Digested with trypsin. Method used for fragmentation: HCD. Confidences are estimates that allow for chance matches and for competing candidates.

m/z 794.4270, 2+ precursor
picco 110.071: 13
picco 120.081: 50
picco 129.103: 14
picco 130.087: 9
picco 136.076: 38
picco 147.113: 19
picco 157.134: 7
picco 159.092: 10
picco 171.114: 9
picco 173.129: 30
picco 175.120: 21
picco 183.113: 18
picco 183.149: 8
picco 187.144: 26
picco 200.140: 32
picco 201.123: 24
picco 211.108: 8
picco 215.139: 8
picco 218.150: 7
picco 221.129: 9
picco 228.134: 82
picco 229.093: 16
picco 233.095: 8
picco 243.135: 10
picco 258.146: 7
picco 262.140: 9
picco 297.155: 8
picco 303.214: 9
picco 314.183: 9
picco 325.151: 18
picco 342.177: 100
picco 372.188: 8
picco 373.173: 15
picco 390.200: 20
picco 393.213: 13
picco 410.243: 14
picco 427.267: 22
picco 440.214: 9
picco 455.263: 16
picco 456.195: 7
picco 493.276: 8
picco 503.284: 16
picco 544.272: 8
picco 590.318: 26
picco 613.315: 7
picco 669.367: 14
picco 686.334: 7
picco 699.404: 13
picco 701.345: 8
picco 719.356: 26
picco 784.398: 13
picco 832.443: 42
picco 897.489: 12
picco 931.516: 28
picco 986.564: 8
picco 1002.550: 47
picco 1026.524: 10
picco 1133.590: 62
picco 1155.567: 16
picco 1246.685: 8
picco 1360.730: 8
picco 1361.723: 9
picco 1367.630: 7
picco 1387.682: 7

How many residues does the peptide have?
A total of 14 residues.

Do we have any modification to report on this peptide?
Modifications to report: none.

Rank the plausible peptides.
LNNIMAVIESIQDK (confident)

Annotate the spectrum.
129.10 [y1-18] | 130.09 [y1-17] | 147.11 [y1] | 171.11 [int. AV] | 173.13 [int. SI-28] | 183.11 [int. SI-18] | 200.14 [a2] | 201.12 [int. SI] | 211.11 [b2-17] | 215.14 [int. IE-28] | 228.13 [b2] | 229.09 [int. NN] | 243.14 [int. IE] | 262.14 [y2] | 314.18 [a3] | 325.15 [b3-17] | 342.18 [b3] | 372.19 [y3-18] | 373.17 [y3-17] | 390.20 [y3] | 427.27 [a4] | 455.26 [b4] | 503.28 [y4] | 590.32 [y5] | 701.35 [y6-18] | 719.36 [y6] | 832.44 [y7] | 931.52 [y8] | 1002.55 [y9] | 1133.59 [y10] | 1246.69 [y11] | 1360.73 [y12] | 1361.72 [y12 iso1]

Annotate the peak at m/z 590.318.
m/z 590.318 represents y5, namely the last 5 residues (SIQDK), charge 1+.

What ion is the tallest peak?
The peak at m/z 342.177 is b3: the first 3 residues (LNN), charge 1+.

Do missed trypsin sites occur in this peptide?
Zero missed sites.

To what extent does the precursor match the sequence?
Compared with the calculated m/z (794.4242), the error amounts to +3.6 ppm.